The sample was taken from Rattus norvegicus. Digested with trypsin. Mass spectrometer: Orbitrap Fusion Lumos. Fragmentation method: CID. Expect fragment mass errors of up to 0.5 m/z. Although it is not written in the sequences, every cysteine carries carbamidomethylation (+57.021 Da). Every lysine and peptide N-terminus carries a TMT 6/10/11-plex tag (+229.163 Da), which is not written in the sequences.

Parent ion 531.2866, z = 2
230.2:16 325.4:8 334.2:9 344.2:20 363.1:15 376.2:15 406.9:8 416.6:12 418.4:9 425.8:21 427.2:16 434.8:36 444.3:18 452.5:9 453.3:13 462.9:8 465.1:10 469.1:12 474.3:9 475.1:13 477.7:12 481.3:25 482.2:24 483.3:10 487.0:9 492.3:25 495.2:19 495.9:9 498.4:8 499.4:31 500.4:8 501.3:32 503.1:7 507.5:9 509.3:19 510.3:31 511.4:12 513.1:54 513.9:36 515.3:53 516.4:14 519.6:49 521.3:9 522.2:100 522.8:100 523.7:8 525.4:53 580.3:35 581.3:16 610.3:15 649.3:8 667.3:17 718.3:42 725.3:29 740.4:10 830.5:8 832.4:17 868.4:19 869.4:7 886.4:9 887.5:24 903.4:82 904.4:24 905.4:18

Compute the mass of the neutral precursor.
Evaluating 2 × (m/z − 1.00728) gives 1060.559 Da.

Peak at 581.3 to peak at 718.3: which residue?
A residue mass of 137.1, that of histidine (H), matches the observed gap of 137.0.

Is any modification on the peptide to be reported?
No reportable modification.

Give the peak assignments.
* 482.2 = y4
* 581.3 = y5
* 718.3 = y6
* 344.2 = b1
* 481.3 = b2
* 580.3 = b3
* 667.3 = b4
* 830.5 = b5
* 887.5 = b6
* 649.3 = b4-H2O
* 453.3 = a2
* 522.2 = precursor-H2O²⁺
* 483.3 = y4+i

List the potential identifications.
NHVSYGR, probability 0.95

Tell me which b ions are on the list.
b1, b2, b3, b4, b5 and b6.